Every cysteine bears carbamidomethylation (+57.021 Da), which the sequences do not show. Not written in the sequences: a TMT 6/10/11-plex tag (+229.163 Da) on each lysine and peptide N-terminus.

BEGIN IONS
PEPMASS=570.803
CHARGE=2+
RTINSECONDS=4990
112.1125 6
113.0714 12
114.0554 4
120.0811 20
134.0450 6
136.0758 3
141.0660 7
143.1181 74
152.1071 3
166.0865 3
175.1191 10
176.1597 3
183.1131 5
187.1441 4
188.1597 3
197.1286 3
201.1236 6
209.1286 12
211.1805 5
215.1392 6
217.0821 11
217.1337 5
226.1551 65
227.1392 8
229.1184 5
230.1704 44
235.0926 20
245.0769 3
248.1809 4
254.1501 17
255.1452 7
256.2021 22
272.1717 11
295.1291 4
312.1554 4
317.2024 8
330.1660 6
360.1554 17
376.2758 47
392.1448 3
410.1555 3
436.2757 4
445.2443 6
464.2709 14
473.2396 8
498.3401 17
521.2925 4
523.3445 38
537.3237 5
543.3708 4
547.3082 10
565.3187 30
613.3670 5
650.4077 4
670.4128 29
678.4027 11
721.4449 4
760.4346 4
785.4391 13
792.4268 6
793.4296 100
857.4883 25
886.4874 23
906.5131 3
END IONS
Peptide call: SFTLDLTD, very high, 99%
Modifications: only the fixed ones; Chemical formula: C48[13C]4H82N9[15N]O18; Intensity explained: 34%; Order not shown by the fragments: none
Assigned peaks:
imm(F)	120.0811
y1	134.0450
y2-H2O	217.0821
cleaved tag	230.1704
y2	235.0926
b1	317.2024
y3-H2O	330.1660
a2	436.2757
b2	464.2709
a3	537.3237
b3-H2O	547.3082
b3	565.3187
a4	650.4077
b4	678.4027
b5	793.4296
b6	906.5131

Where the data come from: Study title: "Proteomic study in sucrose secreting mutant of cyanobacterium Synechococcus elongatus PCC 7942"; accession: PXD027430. Sample origin: Synechococcus elongatus PCC 7942 = FACHB-805. Conditions of this sample: strain: PCC 7942. Protein digestion was performed with trypsin. MS instrument: Q Exactive HF.